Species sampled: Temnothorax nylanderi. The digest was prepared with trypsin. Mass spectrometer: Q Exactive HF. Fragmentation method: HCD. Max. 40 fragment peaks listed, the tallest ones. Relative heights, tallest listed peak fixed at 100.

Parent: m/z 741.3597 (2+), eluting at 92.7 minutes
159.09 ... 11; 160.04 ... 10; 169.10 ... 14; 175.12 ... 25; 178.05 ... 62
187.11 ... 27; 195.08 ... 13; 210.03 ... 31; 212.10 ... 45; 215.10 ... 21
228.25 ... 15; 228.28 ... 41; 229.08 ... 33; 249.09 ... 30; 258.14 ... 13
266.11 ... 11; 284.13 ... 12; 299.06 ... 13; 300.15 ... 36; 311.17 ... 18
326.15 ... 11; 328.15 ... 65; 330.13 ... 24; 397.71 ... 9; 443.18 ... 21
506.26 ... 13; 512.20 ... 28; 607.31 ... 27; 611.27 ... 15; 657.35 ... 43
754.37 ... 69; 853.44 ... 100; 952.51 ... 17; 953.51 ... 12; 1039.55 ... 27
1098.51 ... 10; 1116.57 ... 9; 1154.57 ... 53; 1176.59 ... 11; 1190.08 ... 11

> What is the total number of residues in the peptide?
13 residues.

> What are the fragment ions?
175.12	y1 +R
506.26	y4 +TTE
607.31	y5 +T
754.37	y6 +F
853.44	y7 +V
952.51	y8 +V
1039.55	y9 +S
1154.57	y10 +D
229.08	b2 +(ac)-AD
328.15	b3 +V
443.18	b4 +D
512.20	b5-H2O
611.27	b6-H2O
300.15	a3
169.10	SV-H2O internal
187.11	SV internal
215.10	DV internal
330.13	DVD internal

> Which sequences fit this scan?
  (ac)-ADVDSVVFTTTER 99%

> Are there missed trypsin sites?
None.

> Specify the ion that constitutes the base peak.
That peak, m/z 853.44, is y7: the last 7 residues (VFTTTER), charge 1+.

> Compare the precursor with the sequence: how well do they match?
Error +0.2 ppm vs. calculated m/z 741.3596.